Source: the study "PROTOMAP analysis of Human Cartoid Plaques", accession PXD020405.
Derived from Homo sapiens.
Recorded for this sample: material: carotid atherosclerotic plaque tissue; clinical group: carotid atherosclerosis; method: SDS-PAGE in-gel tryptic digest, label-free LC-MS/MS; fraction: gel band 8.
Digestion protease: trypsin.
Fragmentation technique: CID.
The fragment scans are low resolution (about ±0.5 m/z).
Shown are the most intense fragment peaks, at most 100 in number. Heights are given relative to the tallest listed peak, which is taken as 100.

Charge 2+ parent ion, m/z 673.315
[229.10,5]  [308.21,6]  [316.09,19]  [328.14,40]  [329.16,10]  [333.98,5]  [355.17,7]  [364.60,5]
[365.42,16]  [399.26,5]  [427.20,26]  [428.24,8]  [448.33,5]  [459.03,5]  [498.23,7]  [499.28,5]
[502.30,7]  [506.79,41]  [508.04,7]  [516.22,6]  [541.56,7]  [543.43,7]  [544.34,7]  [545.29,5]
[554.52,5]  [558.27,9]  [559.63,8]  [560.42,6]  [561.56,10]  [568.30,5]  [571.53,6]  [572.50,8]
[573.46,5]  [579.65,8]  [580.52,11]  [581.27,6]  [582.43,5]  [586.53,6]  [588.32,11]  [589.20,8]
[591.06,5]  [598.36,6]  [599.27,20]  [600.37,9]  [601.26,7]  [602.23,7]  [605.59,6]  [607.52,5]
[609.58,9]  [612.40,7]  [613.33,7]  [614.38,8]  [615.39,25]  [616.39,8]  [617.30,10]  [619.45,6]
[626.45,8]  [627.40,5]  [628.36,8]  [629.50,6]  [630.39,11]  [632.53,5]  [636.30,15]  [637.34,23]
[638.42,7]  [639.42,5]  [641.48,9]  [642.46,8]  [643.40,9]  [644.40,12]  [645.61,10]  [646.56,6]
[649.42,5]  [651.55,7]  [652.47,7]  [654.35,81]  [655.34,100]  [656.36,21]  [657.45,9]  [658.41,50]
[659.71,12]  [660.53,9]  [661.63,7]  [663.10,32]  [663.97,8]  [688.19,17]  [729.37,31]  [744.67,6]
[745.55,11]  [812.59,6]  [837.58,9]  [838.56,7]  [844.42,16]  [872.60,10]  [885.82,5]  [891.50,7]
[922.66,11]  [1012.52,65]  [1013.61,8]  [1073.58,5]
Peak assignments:
316.09,b3-H2O
365.42,y6++
448.33,y3
502.30,b5
506.79,y9++
544.34,y4-NH3
580.52,y10++
599.27,b6-H2O
600.37,b6-H2O isotope
617.30,b6
658.41,y5
688.19,b7
729.37,y6
844.42,y7
1012.52,y9
1013.61,y9 isotope
Interpretation: S(+27.99)AM(+15.99)PADAPLC(+57.02)LR - low; alternatively (+27.99)-SAM(+15.99)PADAPLC(+57.02)LR - low
From protein: Fibromodulin (FMOD, Q06828) | Observed mass: 1344.615 Da